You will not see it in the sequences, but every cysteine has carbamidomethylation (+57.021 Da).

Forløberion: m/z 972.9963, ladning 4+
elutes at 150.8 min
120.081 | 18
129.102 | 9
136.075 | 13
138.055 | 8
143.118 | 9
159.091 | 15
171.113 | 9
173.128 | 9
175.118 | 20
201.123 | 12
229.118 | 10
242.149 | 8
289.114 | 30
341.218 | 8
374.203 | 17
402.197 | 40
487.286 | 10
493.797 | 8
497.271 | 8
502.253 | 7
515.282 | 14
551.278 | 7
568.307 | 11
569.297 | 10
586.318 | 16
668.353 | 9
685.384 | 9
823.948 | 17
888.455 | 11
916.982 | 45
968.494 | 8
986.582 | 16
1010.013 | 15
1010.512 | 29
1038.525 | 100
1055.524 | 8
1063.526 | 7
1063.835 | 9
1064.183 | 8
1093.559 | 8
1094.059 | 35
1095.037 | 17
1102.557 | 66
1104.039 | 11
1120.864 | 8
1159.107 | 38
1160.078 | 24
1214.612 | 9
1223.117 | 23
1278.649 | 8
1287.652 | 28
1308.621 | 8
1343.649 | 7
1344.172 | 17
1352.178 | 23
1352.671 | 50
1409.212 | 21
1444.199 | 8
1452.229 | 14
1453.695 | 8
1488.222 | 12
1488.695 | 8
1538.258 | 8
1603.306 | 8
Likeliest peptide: SSNLLAVETASLEEQLQGWGEVMLMADKVLRWER
ID confidence: 99%
PTMs: none; Formula: C170H274N46O54S2; Theoretical neutral mass: 3887.9550 Da; Share of listed intensity explained: 78%; Taxon: Mus musculus; Residues the ladder does not order: S1-N3, T9-A10, S11-L12, V22-D27, K28-E33
Annotation: 143.118 int. AV-CO; 159.091 imm(W); 171.113 int. AV; 173.128 int. SL-CO; 175.118 y(1)+; 201.123 int. SL; 229.118 int. VE; 242.149 int. QL; 289.114 b(3)+; 341.218 int. NLL; 374.203 a(4)+; 402.197 b(4)+; 487.286 a(5)+; 493.797 y(7)++; 497.271 b(5)-H2O+; 515.282 b(5)+; 568.307 b(6)-H2O+; 569.297 b(6)-NH3+; 586.318 b(6)+; 668.353 b(7)-NH3+; 685.384 b(7)+; 823.948 y(13)++; 888.455 y(14)++; 916.982 y(15)++; 968.494 y(24)+++; 986.582 y(7)+; 1010.013 y(16)++; 1010.512 y(16)++ M+1; 1038.525 y(17)++; 1055.524 b(11)-H2O+; 1093.559 y(18)-H2O++; 1094.059 y(18)-NH3++; 1102.557 y(18)++; 1159.107 y(19)++; 1214.612 y(20)-NH3++; 1223.117 y(20)++; 1278.649 y(21)-H2O++; 1287.652 y(21)++; 1343.649 y(22)-NH3++; 1352.178 y(22)++; 1352.671 y(22)++ M+1; 1452.229 y(24)++; 1538.258 y(26)++

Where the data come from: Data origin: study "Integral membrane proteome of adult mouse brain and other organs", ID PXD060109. In terms of species, the sample is from Mus musculus. The protease here was trypsin.